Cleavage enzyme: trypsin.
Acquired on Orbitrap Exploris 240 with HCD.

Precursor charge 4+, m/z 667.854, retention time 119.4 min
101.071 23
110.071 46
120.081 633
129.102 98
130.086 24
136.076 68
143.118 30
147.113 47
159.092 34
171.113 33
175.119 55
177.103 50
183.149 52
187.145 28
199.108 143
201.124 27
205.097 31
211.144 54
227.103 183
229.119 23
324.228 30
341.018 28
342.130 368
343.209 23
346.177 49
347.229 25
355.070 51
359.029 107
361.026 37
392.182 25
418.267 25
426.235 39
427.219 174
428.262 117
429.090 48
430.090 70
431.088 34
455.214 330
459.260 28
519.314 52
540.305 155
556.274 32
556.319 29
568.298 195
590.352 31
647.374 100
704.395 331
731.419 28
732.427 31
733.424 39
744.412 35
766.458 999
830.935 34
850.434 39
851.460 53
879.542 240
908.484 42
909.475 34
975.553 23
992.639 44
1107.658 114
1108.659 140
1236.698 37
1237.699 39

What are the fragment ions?
y1 = 147.113 | y3 = 347.229 | y4 = 418.267 | y5 = 519.314 | y6 = 590.352 | y7 = 647.374 | y8 = 704.395 | y9 = 851.460 | y9^2+ = 426.235 | y10 = 908.484 | b2 = 199.108 | b3 = 346.177 | b4 = 459.260 | b7 = 850.434 | b13^2+ = 744.412 | b17^2+ = 909.475 | y1-18 = 129.102 | y1-17 = 130.086 | y4-17^2+ = 201.124 | b5-18 = 556.274 | a2 = 171.113 | int PII = 324.228 | int IDY = 392.182 | immonium F = 120.081 | immonium Y = 136.076

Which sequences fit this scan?
TPFIDYLKPIIADGDTGFGGATATVK
Conf.: 99%

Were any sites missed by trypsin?
None were missed.

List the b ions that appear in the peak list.
b2, b3, b4, b7, b13 and b17.

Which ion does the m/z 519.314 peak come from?
m/z 519.314 = y5; the last 5 residues (TATVK), charge 1+.

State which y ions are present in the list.
y1, y3, y4, y5, y6, y7, y8, y9 and y10.